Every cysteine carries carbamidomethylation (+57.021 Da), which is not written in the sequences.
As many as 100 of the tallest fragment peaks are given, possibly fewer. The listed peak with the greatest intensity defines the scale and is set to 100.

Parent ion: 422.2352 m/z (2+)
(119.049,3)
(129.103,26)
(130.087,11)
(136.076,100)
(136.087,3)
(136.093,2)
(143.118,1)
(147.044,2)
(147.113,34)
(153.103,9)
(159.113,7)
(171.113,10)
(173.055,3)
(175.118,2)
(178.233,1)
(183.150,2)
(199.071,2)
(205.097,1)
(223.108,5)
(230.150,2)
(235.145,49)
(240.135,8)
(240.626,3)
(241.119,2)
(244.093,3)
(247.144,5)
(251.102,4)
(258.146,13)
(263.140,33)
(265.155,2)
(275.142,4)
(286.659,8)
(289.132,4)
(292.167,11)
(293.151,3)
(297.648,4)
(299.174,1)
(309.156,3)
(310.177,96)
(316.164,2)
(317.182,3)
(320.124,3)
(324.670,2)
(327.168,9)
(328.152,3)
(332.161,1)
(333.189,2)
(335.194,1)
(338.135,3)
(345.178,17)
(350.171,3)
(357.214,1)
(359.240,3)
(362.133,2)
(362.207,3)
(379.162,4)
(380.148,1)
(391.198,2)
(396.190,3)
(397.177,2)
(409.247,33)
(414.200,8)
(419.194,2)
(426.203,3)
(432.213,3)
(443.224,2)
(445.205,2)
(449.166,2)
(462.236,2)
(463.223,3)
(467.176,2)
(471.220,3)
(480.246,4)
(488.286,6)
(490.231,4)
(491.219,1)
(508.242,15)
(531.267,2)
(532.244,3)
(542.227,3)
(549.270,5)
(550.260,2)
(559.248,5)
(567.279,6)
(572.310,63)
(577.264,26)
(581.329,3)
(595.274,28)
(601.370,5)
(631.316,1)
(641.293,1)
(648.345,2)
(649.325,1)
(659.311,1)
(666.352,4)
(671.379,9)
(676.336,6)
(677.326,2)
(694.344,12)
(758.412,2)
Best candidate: YVVFTSK
Estimated confidence: medium
Runners-up: none close
Peak annotations: 129.103 [y1-H2O] | 130.087 [y1-NH3] | 136.076 [immonium Y] | 147.113 [y1] | 235.145 [a2] | 263.140 [b2] | 317.182 [y3-H2O] | 335.194 [y3] | 362.207 [b3] | 581.329 [y5]
Likely also present: KESYSVYVYK, charge 3, m/z 422.55; its peaks: 258.146 [b2] | 310.177 [y2] | 345.178 [b3] | 409.247 [y3] | 508.242 [b4] | 572.310 [y4] | 595.274 [b5] | 671.379 [y5] | 694.344 [b6] | 758.412 [y6]

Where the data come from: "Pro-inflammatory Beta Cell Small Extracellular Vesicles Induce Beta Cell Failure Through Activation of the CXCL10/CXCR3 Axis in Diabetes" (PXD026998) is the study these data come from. The sample originates from Mus musculus. Recorded for this sample: strain: MIN6; material: small extracellular vesicles from beta cells. Protein cleavage by trypsin. The instrument was Orbitrap Fusion Lumos, and the fragmentation method was HCD.